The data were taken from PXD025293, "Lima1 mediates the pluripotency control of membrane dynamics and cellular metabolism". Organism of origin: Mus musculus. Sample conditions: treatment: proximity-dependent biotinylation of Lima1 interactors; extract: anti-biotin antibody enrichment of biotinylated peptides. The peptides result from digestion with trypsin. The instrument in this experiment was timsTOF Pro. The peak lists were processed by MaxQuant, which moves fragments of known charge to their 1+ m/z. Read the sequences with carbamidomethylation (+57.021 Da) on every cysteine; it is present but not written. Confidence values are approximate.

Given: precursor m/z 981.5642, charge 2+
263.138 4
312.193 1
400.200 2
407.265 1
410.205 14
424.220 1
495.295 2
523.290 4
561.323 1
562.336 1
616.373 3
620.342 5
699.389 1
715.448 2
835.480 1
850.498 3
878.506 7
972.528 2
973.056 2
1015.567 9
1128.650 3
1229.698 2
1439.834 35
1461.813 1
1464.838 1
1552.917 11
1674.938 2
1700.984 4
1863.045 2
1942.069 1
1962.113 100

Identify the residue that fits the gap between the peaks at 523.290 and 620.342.
The gap comes to 97.052. The residue that fits is proline (P), residue mass 97.053.

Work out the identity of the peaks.
- 616.373: y5
- 715.448: y6
- 878.506: y7
- 1015.567: y8
- 1128.650: y9
- 1229.698: y10
- 1439.834: y12
- 1552.917: y13
- 850.498: y14++
- 1863.045: y15
- 263.138: b2
- 410.205: b3
- 523.290: b4
- 620.342: b5
- 1674.938: b14
- 495.295: a4
- 973.056: precursor-NH3++
- 1962.113: precursor
- 312.193: internal-PIT
- 400.200: internal-HYV
- 424.220: internal-YFL
- 562.336: internal-PITLH

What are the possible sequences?
VYFLPITLHYVTQVIR
Certainty: high
Other contenders: -